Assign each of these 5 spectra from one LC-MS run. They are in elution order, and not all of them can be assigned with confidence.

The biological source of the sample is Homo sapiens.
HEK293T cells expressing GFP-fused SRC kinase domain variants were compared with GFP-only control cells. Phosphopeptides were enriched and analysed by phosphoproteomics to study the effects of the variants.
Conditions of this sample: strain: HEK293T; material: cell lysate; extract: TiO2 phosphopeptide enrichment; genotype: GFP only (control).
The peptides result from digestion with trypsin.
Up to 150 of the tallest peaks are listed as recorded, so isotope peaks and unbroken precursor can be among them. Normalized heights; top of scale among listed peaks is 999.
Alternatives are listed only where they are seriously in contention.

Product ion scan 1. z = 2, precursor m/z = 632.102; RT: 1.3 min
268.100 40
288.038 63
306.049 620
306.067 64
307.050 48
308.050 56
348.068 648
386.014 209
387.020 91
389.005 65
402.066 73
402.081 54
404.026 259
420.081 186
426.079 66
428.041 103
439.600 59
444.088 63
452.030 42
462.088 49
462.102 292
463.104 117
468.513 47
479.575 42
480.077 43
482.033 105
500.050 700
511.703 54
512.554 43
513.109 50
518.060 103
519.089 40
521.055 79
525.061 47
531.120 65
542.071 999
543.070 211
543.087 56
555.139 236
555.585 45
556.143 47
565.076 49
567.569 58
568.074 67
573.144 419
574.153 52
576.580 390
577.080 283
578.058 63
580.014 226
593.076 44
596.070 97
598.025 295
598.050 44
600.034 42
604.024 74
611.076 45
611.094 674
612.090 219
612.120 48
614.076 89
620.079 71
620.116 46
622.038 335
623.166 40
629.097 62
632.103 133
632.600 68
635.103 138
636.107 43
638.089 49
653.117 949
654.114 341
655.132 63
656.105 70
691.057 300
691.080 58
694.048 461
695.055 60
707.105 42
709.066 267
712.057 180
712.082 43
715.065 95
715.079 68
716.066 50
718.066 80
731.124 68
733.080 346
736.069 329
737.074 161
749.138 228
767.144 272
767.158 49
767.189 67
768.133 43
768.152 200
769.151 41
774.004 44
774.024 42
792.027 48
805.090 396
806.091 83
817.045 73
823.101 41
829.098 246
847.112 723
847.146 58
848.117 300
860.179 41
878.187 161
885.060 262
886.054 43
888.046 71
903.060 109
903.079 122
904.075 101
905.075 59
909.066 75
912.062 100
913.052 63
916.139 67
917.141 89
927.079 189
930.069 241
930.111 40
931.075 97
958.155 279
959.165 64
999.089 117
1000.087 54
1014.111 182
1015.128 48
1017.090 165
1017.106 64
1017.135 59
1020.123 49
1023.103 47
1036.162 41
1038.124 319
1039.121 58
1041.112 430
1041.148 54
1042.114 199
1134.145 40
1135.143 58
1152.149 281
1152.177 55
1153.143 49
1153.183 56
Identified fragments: none
ID: no reliable match

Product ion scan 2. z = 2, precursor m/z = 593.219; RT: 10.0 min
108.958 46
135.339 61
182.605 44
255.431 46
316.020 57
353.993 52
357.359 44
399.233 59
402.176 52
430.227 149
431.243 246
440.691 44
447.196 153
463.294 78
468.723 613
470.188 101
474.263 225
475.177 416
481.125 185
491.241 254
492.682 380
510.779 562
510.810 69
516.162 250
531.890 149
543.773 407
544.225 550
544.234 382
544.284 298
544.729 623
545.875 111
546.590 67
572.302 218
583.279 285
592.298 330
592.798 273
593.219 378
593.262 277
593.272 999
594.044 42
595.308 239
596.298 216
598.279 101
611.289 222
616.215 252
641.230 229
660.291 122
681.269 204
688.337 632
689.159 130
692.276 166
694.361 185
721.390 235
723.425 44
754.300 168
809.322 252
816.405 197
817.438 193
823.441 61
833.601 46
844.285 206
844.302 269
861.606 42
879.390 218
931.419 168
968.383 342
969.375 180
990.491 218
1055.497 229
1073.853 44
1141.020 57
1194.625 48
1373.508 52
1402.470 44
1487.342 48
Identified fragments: 430.227 = y4 | 572.302 = y6 +AA | 931.419 = y9 +DED | 516.162 = b5-H3PO4 | 844.302 = b9-H3PO4 | 544.234 = prec-H3PO4^2 | 593.219 = prec^2
ID: S(ph)SDEDAAGEPK
Conf.: toss-up
Runners-up: SS(ph)DEDAAGEPK - long shot
The fragments leave the site open.

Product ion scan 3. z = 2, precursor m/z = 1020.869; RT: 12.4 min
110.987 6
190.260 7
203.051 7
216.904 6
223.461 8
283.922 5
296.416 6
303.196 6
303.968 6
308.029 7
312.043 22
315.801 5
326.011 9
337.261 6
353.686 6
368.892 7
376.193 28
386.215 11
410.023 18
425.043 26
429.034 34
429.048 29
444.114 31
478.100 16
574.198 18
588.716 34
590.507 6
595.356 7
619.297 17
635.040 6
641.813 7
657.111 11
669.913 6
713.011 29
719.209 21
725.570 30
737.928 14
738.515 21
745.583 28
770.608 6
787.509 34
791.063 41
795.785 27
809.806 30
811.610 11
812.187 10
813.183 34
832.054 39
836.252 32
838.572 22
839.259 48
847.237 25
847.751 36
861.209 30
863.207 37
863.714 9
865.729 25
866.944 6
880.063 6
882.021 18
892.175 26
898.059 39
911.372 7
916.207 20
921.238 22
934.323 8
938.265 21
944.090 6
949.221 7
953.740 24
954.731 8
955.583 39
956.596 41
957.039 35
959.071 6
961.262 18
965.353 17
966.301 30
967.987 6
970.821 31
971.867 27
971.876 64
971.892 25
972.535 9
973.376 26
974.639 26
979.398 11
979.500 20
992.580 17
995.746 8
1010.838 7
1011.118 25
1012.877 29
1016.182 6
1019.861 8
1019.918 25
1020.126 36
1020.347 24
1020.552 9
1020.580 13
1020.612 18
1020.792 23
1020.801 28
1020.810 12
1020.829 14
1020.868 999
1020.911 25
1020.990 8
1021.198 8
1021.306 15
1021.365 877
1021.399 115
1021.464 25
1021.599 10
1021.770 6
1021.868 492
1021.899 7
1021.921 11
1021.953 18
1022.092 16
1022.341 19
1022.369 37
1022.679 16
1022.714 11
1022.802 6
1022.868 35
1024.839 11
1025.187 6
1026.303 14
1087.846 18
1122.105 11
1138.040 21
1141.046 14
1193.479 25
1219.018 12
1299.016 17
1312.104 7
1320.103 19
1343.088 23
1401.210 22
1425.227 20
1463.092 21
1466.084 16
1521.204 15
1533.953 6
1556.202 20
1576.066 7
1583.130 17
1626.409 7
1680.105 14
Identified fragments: 376.193 = y3 +NSR | 979.398 = y8 | 574.198 = b4 | 971.876 = prec-H3PO4^2 | 1020.868 = prec^2
ID: KY(ph)SDDDEEEESEENSR
Conf.: long shot

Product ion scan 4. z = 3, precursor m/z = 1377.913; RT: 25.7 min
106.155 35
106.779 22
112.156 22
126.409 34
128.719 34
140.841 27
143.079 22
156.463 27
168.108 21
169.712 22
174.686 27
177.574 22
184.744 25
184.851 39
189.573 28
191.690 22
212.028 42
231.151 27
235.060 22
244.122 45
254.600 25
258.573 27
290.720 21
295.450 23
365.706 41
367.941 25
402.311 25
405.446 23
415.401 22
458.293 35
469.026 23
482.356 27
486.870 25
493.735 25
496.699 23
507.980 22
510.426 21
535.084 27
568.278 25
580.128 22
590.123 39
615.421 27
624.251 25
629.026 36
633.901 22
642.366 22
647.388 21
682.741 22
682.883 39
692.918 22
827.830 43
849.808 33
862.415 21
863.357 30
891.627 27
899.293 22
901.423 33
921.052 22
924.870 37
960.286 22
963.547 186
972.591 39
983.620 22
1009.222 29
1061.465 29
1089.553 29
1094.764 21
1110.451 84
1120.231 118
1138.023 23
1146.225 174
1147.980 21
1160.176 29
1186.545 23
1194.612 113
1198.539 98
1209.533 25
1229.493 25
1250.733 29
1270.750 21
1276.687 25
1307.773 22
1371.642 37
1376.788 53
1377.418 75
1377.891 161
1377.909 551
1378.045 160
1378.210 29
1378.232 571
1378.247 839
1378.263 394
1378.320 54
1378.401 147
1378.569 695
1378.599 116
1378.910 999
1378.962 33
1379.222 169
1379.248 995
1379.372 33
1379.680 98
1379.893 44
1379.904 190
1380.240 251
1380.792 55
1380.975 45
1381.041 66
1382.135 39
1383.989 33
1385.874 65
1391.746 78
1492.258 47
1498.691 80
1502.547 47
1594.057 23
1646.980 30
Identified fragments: none
ID: none found

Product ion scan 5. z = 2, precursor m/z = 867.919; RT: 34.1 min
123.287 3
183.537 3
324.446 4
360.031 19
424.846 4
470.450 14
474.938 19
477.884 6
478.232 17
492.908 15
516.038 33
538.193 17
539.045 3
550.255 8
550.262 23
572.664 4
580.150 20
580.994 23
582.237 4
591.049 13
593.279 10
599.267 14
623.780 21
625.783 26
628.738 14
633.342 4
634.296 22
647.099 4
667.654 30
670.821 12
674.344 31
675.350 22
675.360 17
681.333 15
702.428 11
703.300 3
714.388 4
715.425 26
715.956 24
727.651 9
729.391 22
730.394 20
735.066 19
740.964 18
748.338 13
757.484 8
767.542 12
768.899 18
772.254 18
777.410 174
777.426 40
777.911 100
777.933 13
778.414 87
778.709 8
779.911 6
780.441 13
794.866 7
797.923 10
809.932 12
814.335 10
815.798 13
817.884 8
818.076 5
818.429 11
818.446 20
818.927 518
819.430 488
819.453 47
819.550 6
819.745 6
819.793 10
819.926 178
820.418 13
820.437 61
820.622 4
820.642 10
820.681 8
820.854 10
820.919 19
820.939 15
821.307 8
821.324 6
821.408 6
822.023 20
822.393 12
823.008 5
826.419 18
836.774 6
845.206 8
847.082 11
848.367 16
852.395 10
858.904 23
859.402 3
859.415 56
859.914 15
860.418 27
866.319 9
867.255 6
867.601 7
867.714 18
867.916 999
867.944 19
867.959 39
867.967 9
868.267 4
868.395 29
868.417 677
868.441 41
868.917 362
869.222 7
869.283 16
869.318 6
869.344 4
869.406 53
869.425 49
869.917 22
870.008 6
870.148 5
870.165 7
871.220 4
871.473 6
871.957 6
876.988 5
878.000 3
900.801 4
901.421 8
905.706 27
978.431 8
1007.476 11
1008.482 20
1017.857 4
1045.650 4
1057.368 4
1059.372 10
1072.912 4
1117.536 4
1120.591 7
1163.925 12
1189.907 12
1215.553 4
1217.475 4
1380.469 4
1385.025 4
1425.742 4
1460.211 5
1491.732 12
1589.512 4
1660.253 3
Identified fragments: none
ID: unknown